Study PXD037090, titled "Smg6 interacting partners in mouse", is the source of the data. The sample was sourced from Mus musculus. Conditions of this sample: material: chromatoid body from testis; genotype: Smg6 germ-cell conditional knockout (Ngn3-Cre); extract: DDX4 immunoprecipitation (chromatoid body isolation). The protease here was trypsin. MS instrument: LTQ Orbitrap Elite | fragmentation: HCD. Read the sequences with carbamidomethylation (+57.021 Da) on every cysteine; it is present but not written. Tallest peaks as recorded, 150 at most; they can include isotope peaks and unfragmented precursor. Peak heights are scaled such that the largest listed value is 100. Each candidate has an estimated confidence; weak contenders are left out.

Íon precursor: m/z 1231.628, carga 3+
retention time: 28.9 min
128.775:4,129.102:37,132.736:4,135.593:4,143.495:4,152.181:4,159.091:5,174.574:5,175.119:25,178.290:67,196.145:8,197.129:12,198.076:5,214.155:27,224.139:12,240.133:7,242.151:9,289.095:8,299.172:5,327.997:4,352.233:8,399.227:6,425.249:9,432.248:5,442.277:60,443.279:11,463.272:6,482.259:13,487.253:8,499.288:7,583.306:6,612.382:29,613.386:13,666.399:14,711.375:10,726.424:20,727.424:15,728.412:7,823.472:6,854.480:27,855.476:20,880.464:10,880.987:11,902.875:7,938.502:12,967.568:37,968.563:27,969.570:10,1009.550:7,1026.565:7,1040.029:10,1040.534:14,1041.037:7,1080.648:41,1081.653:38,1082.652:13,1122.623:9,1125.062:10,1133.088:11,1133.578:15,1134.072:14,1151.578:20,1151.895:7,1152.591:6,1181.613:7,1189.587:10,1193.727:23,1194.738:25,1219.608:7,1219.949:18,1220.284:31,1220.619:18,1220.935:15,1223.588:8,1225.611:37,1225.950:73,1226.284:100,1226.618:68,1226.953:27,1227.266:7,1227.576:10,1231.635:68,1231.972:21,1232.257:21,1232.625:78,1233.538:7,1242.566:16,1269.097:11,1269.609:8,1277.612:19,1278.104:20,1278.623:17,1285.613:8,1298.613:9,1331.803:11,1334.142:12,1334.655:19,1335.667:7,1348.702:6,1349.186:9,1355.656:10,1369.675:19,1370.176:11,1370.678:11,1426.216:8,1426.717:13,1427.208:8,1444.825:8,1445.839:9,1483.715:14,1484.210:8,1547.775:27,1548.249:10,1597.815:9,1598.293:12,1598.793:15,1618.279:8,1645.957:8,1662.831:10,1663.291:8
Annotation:
m/z 159.091: W immonium
m/z 175.119: y1
m/z 214.155: a2
m/z 224.139: b2-18
m/z 242.151: b2
m/z 299.172: int ANL
m/z 352.233: b3-18
m/z 425.249: y4-17
m/z 442.277: y4
m/z 443.279: y4 13C
m/z 482.259: b4-17
m/z 499.288: b4
m/z 583.306: b5-17
m/z 612.382: y6
m/z 613.386: y6 13C
m/z 711.375: b7-17
m/z 726.424: y7
m/z 727.424: y7 13C
m/z 854.480: y8
m/z 855.476: y8 13C
m/z 880.464: y16(2+)
m/z 938.502: b9-17
m/z 967.568: y9
m/z 968.563: y9 13C
m/z 969.570: y9 13C2
m/z 1009.550: b10-17
m/z 1026.565: b10
m/z 1040.029: y19(2+)
m/z 1040.534: y19(2+) 13C
m/z 1041.037: y19(2+) 13C2
m/z 1080.648: y10
m/z 1081.653: y10 13C
m/z 1082.652: y10 13C2
m/z 1122.623: b11-17
m/z 1133.088: y20(2+)
m/z 1193.727: y11
m/z 1194.738: y11 13C
m/z 1225.611: precursor-18(3+)
m/z 1225.950: precursor-18(3+) 13C
m/z 1226.284: precursor-18(3+) 13C2
m/z 1226.618: precursor-18(3+) 13C3
m/z 1269.097: y22-17(2+)
m/z 1269.609: y22-17(2+) 13C
m/z 1277.612: y22(2+)
m/z 1278.104: y22(2+) 13C
m/z 1298.613: b23-17(2+)
m/z 1334.142: y23(2+)
m/z 1334.655: y23(2+) 13C
m/z 1369.675: y24(2+)
m/z 1370.176: y24(2+) 13C
m/z 1370.678: y24(2+) 13C2
m/z 1426.216: y25(2+)
m/z 1426.717: y25(2+) 13C
m/z 1427.208: y25(2+) 13C2
m/z 1444.825: y13
m/z 1445.839: y13 13C
m/z 1597.815: y29(2+)
Candidate peptides:
1. QIKETGANLAICQ[Deamidated]WGFDDEANHLLLQNGLPAVR (confidence 0.80)
2. QIKETGANLAICQWGFDDEANHLLLQNGLPAVR via the M+1 peak (confidence 0.10)
3. QIKETGANLAICQWGFDDEAN[Deamidated]HLLLQNGLPAVR (confidence 0.10)
Measured neutral mass: 3691.862 Da